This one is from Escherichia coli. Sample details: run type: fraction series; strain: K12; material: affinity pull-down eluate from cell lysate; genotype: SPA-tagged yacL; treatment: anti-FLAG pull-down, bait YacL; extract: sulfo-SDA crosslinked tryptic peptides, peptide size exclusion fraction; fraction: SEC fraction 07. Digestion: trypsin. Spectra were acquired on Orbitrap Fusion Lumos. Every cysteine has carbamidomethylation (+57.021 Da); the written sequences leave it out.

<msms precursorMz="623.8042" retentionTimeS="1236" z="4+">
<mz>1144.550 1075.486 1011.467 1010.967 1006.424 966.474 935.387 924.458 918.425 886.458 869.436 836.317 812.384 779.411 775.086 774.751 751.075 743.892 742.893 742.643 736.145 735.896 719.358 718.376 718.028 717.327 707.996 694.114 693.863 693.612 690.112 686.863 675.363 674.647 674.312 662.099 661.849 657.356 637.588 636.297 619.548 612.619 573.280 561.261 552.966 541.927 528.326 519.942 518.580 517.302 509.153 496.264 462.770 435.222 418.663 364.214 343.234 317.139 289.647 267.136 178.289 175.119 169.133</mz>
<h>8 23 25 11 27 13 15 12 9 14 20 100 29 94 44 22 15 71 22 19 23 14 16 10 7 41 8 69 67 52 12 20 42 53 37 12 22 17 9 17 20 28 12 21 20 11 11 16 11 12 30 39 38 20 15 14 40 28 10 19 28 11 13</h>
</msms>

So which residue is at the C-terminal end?
K (lysine).

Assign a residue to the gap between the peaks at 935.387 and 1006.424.
It works out to 71.037, which fits alanine (A) (residue mass 71.037).

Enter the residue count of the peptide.
It contains 22 residues.

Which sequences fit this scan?
RCPFCDVAHGRPVAPDANEPVK
Estimated confidence: 99%
Other contenders: n/a

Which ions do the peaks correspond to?
343.234 -> y3, 657.356 -> y6, 869.436 -> y8, 435.222 -> y8++, 675.363 -> y13++, 743.892 -> y14++, 496.264 -> y14+++, 779.411 -> y15++, 519.942 -> y15+++, 552.966 -> y16+++, 886.458 -> y17++, 966.474 -> y18++, 317.139 -> b2, 561.261 -> b4, 836.317 -> b6, 418.663 -> b6++, 935.387 -> b7, 1006.424 -> b8, 812.384 -> b14++, 541.927 -> b14+++, 918.425 -> b16++, 612.619 -> b16+++, 636.297 -> b17+++, 1010.967 -> b18++, 674.312 -> b18+++, 1075.486 -> b19++, 717.327 -> b19+++, 619.548 -> precursor-NH3++++, 674.647 -> b18+++ isotope, 1011.467 -> b18++ isotope

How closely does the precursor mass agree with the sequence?
Compared with the calculated m/z (623.8035), the error amounts to +1.1 ppm.

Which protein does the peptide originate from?
Lipoyl synthase (lipA, P60718), residues 97 to 118.

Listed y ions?
y3, y6, y8, y13, y14, y15, y16, y17 and y18.

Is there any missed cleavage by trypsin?
The peptide has 1, after R1.